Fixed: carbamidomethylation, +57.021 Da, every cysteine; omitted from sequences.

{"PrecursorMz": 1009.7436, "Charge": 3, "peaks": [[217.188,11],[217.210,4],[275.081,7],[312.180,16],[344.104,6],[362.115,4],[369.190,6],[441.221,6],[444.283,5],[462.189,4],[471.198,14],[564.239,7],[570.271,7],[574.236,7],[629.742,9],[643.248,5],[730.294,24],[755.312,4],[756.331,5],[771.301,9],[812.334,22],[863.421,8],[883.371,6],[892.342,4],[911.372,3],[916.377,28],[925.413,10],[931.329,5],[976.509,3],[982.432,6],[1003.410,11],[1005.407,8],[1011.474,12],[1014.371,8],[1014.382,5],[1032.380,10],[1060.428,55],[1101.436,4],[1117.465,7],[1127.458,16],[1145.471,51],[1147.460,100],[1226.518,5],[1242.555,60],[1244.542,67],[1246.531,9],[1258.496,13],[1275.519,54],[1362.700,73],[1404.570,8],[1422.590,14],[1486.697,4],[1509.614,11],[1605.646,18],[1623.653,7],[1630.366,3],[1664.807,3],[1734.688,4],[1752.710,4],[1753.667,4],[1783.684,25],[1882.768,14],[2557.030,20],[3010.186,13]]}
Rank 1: FDAHGDQCTIVCNSFQSGSWCEEHR
Assignment confidence: 99%
Modifications: only the fixed ones | Precursor error: -1.3 ppm | Bonds covered: 19 of 24 | Species: Danio rerio | Order not shown by the fragments: F1-H4, G5-D6, H24-R25
Ion assignments: 275.08 = internal CN; 312.18 = y2; 344.10 = internal CNS-18; 362.12 = internal CNS; 441.22 = y3; 471.20 = b4; 564.24 = b10-18^2+; 570.27 = y4; 574.24 = y9^2+; 629.74 = y10-17^2+; 643.25 = b6; 730.29 = y5; 755.31 = y12^2+; 771.30 = b7; 812.33 = y13^2+; 892.34 = y14^2+; 916.38 = y6; 931.33 = b8; 1003.41 = y7; 1014.37 = b9-18; 1032.38 = b9; 1060.43 = y8; 1127.46 = b10-18; 1145.47 = b10; 1147.46 = y9; 1226.52 = b11-18; 1244.54 = b11; 1258.50 = y10-17; 1275.52 = y10; 1404.57 = b12; 1422.59 = y11; 1509.61 = y12; 1605.65 = b14; 1623.65 = y13; 1734.69 = b15-18; 1752.71 = b15; 1783.68 = y14; 1882.77 = y15; 2557.03 = y21

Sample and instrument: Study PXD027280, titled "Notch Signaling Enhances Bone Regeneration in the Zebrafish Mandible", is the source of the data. Species: Danio rerio. The peptides come from proteins digested with trypsin. Spectrometer: Q Exactive HF. Fragments with a clear isotope pattern were recalculated as singly charged ions.